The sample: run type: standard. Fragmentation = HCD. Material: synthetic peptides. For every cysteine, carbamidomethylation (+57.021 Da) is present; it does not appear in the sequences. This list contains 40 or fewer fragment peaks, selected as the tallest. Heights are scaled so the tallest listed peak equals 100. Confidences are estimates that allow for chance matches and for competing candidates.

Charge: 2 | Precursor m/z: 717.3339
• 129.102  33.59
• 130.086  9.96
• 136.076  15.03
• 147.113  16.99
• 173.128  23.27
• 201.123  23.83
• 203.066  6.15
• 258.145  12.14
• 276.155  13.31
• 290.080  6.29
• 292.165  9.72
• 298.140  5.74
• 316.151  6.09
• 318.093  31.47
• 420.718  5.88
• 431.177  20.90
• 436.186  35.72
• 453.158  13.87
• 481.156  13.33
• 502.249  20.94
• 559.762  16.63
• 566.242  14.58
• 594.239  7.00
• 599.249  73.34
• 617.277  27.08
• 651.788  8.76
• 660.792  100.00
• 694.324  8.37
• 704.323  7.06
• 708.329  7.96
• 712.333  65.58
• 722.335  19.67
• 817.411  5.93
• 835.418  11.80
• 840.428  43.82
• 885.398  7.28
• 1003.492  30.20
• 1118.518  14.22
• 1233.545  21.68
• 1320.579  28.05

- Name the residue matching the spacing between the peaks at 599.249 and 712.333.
  Here the gap is 113.084, a match for leucine or isoleucine (L/I) with its residue mass of 113.084.

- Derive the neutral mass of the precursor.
  First m/z − 1.00728, then × 2: 1432.653 Da.

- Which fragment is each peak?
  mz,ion
147.113,y1 +K
276.155,y2 +E
436.186,y3 +C
599.249,y4 +Y
712.333,y5 +I
840.428,y6 +K
420.718,y6^2+
1003.492,y7 +Y
502.249,y7^2+
1118.518,y8 +D
559.762,y8^2+
1233.545,y9 +D
617.277,y9^2+
1320.579,y10 +S
660.792,y10^2+
201.123,b2 +IS
316.151,b3 +D
431.177,b4 +D
594.239,b5 +Y
722.335,b6 +K
835.418,b7 +I
129.102,y1-18
130.086,y1-17
258.145,y2-18
694.324,y5-18
651.788,y10-18^2+
298.140,b3-18
704.323,b6-18
817.411,b7-18
173.128,a2
566.242,a5
708.329,parent-18^2+
203.066,int SD
290.080,int CE
292.165,int YK
318.093,int SDD
481.156,int SDDY
136.076,immonium Y

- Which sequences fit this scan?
  ISDDYKIYCEK (0.99)

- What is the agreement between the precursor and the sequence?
  The theoretical m/z is 717.3345, which gives an error of -0.8 ppm.

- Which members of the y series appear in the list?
  y1, y2, y3, y4, y5, y6, y7, y8, y9 and y10.